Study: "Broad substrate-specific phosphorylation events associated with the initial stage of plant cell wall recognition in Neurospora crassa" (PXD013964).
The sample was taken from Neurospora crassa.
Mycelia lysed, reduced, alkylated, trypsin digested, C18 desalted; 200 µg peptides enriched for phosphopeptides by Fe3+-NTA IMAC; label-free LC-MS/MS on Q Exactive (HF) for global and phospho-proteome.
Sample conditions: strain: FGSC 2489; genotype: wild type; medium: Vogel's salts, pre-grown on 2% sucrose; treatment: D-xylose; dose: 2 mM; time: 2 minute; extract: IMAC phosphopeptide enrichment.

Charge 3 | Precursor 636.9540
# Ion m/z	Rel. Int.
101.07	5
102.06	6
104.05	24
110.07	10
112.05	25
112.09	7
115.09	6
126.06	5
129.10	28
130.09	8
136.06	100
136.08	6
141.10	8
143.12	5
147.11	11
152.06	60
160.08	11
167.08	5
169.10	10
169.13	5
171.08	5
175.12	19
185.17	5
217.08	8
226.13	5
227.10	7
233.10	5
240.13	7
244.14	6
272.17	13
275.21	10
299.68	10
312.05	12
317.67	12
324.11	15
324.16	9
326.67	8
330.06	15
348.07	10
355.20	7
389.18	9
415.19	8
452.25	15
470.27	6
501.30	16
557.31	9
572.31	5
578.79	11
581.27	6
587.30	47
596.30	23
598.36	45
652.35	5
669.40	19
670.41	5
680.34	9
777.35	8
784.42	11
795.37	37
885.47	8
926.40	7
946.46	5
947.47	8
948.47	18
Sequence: EREPS(+79.97)VDMTDAPPEKK - 95%
Modified residues: phosphorylation on S5 | Elemental formula: C76H126N21O32PS | Explained intensity: 35% | Bonds covered: 8 of 15 | Neutral mass: 1907.840 Da
What each peak is: 147.11: y1; 275.21: y2; 501.30: y4; 598.36: y5; 299.68: y5++; 669.40: y6; 784.42: y7; 885.47: y8; 415.19: b3; 129.10: y1-H2O; 130.09: y1-NH3; 581.27: b5-H3PO4; 680.34: b6-H3PO4; 795.37: b7-H3PO4; 926.40: b8-H3PO4; 102.06: a1; 324.16: PPE internal; 355.20: PEK internal; 452.25: PPEK internal; 104.05: imm M; 112.09: imm R-NH3; 670.41: y6 13C